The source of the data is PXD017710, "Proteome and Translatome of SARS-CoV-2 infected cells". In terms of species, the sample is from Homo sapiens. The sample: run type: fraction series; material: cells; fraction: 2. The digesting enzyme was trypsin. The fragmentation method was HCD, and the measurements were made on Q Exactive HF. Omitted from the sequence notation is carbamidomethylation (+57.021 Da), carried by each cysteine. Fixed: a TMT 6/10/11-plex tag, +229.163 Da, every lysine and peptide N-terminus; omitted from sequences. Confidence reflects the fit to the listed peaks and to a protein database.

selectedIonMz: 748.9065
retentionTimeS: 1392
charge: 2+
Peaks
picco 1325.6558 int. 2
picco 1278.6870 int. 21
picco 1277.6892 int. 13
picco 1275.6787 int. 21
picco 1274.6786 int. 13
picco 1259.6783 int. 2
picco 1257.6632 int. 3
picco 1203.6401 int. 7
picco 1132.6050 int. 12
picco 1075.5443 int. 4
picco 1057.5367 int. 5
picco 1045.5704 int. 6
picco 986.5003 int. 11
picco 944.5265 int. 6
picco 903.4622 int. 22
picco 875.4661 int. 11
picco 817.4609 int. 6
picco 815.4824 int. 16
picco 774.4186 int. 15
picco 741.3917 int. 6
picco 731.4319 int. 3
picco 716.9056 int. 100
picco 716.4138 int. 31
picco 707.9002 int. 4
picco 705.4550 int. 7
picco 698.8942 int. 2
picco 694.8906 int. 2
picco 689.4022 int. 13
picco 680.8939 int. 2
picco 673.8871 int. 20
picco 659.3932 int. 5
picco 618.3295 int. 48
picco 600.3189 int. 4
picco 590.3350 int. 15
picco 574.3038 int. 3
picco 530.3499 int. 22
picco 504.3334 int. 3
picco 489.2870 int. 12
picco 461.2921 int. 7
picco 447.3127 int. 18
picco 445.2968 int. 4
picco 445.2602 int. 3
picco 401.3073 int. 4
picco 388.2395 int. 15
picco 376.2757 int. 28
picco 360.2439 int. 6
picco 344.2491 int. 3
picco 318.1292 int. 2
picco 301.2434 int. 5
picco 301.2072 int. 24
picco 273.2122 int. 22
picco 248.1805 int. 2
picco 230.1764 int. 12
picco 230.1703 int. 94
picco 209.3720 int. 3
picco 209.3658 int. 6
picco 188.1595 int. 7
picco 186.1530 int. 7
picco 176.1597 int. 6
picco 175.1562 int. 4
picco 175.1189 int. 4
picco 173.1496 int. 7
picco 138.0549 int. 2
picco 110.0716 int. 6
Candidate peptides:
* ASTEVGEM(+15.99)AK: secure
Mods: oxidation on M8 | Monoisotopic mass: 1495.7958 Da | Mass error: +1.8 ppm | Explained intensity: 70% | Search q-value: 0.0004 | From protein: Adenylate kinase 4, mitochondrial (AK4, P27144) | Residues: 46-55 | Taxon: Homo sapiens | Neutral mass: 1495.798 Da | Stretches of unproven order: V5-G6
Identified fragments:
376.2757,y1
447.3127,y2
301.2072,b1
388.2395,b2
489.2870,b3
618.3295,b4
774.4186,b6
903.4622,b7
530.3499,y3-CH4SO
659.3932,y4-CH4SO
716.4138,y5-CH4SO
815.4824,y6-CH4SO
944.5265,y7-CH4SO
1045.5704,y8-CH4SO
1132.6050,y9-CH4SO
600.3189,b4-H2O
986.5003,b8-CH4SO
1057.5367,b9-CH4SO
273.2122,a1
360.2439,a2
461.2921,a3
590.3350,a4
875.4661,a7
716.9056,precursor-CH4SO++
318.1292,internal-STE
230.1703,cleaved tag